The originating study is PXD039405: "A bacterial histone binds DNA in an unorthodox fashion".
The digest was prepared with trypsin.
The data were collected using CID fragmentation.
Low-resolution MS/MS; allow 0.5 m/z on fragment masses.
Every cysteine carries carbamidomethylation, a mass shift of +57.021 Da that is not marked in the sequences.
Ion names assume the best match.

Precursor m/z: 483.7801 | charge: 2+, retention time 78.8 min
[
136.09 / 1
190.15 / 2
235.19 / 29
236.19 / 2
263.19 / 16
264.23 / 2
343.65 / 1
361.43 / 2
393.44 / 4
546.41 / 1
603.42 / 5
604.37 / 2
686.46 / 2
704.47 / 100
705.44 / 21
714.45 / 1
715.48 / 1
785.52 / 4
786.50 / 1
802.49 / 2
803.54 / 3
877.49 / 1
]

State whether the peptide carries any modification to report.
Modifications to report: none.

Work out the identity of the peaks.
603.42: y5
704.47: y6 +T
803.54: y7 +V
263.19: b2 +YV
686.46: y6-H2O
785.52: y7-H2O
393.44: y7-H2O 2+
802.49: b7-H2O
235.19: a2
604.37: y5 iso1
705.44: y6 iso1

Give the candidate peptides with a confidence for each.
1. YVTEITLK	99%

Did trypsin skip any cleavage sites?
There are none.

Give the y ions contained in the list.
y5, y6 and y7.

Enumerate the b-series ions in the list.
b2.

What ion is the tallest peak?
m/z 704.47 corresponds to y6, i.e. the last 6 residues (TEITLK), charge 1+.